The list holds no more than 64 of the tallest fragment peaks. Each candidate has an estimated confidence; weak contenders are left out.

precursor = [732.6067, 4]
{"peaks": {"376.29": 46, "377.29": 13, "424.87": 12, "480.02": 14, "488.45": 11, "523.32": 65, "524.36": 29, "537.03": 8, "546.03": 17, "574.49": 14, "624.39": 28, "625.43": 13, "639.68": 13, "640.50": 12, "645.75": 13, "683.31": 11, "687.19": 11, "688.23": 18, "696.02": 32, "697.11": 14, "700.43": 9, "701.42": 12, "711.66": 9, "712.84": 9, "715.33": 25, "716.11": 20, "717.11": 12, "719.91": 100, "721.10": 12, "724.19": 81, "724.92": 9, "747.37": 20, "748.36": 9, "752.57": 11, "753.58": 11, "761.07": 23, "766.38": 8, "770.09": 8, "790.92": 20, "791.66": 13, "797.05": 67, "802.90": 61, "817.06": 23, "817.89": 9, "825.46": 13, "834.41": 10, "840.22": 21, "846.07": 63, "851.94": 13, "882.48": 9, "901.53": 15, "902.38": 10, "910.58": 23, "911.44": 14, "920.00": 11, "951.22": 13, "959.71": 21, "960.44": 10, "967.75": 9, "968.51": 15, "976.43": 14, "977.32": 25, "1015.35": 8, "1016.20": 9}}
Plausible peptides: {"(tmt)-NSSTQTQNGNENQGEVEEQTFK(tmt)": "90%"}
Calculated mass: 2926.3946 Da
Error: +1.0 ppm
Explained intensity: 25%
From protein: A-kinase anchor protein 9 (AKAP9, Q99996)
Organism: Homo sapiens
Observed mass: 2926.398 Da
Matched peaks: y(1) at 376.29, y(1) isotope at 377.29, y(2) at 523.32, y(2) isotope at 524.36, y(3) at 624.39, y(3) isotope at 625.43, b(11)(2+) at 696.02, b(5) at 747.37, b(5) isotope at 748.36, y(4) at 752.57, b(13)(2+) at 817.06, b(16)(2+) at 959.71, b(7) or y(15)(2+) at 976.43

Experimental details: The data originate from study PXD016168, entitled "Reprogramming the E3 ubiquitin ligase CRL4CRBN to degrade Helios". Organism of origin: Homo sapiens. Sample conditions: run type: fraction series; strain: Jurkat; material: cells; health: T-cell acute lymphoblastic leukemia cell line; time: 4 hours; tmt channels: vehicle (DMSO) x3, ALV1 1 µM, ALV2 1 µM; fraction: 2. Digested with trypsin. Instrument and fragmentation method: Orbitrap Fusion Lumos, CID. Fragment masses are of low resolution, good to about 0.5 m/z.